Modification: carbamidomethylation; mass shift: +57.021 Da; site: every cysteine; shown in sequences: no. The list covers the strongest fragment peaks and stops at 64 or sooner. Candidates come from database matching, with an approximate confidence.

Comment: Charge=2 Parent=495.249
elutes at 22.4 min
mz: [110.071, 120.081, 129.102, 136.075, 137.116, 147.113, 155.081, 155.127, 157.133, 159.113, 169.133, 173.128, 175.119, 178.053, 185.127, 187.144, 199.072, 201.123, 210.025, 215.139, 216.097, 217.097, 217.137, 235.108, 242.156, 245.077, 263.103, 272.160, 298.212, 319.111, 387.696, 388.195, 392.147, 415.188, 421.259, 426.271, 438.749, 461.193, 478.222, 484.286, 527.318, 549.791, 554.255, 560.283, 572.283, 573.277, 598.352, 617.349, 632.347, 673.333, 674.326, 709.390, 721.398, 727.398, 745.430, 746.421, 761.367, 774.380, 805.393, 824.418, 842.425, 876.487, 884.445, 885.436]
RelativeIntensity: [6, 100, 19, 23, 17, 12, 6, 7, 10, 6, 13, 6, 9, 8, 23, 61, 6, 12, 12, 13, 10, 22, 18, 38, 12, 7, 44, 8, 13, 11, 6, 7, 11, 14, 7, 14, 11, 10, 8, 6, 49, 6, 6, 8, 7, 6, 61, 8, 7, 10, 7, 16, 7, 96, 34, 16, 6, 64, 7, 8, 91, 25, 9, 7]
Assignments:
120.081 → imm. F
185.127 → y1
235.108 → a2
245.077 → internal DE
263.103 → b2
298.212 → y2
392.147 → b3
426.271 → y3
527.318 → y4
598.352 → y5
709.390 → y6-H2O
727.398 → y6
824.418 → y7-H2O
842.425 → y7
Best hit: FDEATQLR(+10) (prob. 99%)
Modifications: a heavy SILAC label on R8
Chemical formula: C36[13C]6H66N8[15N]4O15
Theoretical neutral mass: 988.4853 Da
Intensity explained: 47%
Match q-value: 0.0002
Protein match: ATP-dependent 6-phosphofructokinase, liver type (PFKL, P17858)
Protein positions: 367-374
Species: Homo sapiens
Neutral mass: 988.483 Da

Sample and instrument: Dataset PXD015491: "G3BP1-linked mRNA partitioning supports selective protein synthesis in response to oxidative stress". Species sampled: Homo sapiens. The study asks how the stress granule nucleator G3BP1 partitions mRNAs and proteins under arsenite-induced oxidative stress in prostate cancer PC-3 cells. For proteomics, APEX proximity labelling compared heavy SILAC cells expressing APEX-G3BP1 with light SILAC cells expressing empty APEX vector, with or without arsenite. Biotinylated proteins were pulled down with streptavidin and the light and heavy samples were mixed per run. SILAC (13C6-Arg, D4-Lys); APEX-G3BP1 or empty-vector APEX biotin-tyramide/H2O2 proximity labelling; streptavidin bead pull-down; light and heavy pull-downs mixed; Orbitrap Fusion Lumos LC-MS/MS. Conditions of this sample: strain: PC-3; material: cells; extract: streptavidin pull-down of APEX-biotinylated proteins; silac mix: light empty-vector APEX control and heavy APEX-G3BP1. Peptides were produced with trypsin as the protease. The mass spectrometer used was Orbitrap Fusion Lumos, with HCD as the fragmentation method.